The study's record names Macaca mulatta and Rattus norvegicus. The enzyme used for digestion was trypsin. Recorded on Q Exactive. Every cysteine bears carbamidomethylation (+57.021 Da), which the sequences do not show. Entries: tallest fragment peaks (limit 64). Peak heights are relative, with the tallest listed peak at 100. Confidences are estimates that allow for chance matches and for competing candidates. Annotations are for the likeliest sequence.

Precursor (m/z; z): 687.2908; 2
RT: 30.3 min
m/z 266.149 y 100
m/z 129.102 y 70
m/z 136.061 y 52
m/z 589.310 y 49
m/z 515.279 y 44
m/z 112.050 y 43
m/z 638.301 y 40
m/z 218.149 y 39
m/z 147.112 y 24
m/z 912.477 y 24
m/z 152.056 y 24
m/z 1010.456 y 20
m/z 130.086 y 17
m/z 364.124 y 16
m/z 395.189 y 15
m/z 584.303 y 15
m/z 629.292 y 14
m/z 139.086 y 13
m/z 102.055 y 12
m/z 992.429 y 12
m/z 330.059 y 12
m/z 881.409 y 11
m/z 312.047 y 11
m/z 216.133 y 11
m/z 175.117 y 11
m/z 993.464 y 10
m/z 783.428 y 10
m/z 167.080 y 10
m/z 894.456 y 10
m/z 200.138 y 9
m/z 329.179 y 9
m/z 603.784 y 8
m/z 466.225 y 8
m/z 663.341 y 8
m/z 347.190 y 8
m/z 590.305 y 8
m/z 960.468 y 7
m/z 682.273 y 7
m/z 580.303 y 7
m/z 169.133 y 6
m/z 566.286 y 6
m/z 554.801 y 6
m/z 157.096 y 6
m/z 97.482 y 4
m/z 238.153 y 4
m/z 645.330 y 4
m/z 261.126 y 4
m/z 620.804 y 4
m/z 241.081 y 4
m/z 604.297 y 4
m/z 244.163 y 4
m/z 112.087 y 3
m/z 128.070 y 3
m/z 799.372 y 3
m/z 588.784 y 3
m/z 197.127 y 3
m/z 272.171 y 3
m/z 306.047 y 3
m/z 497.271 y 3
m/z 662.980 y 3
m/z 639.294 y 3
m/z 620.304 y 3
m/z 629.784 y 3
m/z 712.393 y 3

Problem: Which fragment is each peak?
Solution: y1 +K at 147.112 | y2 +A at 218.149 | y3 +E at 347.190 | y5 +PA at 515.279 | y6 +S(+79.97) at 682.273 | y8 +AK at 881.409 | y9 +E at 1010.456 | y11(2+) +PV at 603.784 | b3 +S(+79.97)PV at 364.124 | y1-H2O at 129.102 | y1-NH3 at 130.086 | y2-H2O at 200.138 | y3-H2O at 329.179 | y5-H2O at 497.271 | y6-H3PO4 at 584.303 | y7-H3PO4 at 712.393 | y8-H3PO4 at 783.428 | y9-H3PO4 at 912.477 | y9-H2O at 992.429 | y11-H3PO4(2+) at 554.801 | b2-H3PO4 at 167.080 | b3-H3PO4 at 266.149 | b4-H3PO4 at 395.189 | b5-H3PO4 at 466.225 | prec-H3PO4(2+) at 638.301 | PV-CO internal at 169.133 | PV internal at 197.127 | Imm-E at 102.055

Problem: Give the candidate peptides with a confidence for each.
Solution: S(+79.97)PVEAKS(+79.97)PAEAK (prob. 99%)

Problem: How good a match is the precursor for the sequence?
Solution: m/z calculated: 687.2911. Resulting error: -0.5 ppm.

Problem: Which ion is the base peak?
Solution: m/z 266.149 represents b3-H3PO4, namely the first 3 residues (SPV), charge 1+ after loss of phosphoric acid.

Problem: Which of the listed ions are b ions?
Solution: b3.

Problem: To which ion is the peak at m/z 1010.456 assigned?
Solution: m/z 1010.456 is labelled y9, which refers to the last 9 residues (EAKSPAEAK), charge 1+.